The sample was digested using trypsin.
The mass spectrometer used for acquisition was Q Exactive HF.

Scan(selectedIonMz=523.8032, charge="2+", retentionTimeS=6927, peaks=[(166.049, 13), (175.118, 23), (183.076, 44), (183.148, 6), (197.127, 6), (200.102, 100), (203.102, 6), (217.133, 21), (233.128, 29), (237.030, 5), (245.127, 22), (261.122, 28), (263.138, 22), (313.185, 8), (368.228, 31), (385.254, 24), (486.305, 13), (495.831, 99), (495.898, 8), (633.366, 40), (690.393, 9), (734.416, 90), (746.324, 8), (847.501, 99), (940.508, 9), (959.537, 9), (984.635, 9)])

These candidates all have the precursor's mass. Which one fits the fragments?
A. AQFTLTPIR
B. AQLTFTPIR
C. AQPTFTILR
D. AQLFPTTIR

Pick B, AQLTFTPIR. Series b and y, matched ions: 5 for A, 8 for B, 3 for C and 5 for D.

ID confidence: 99%
Assignments: 175.118: y1, 183.076: b2-NH3, 200.102: b2, 313.185: b3, 368.228: y3-NH3, 385.254: y3, 486.305: y4, 633.366: y5, 734.416: y6, 847.501: y7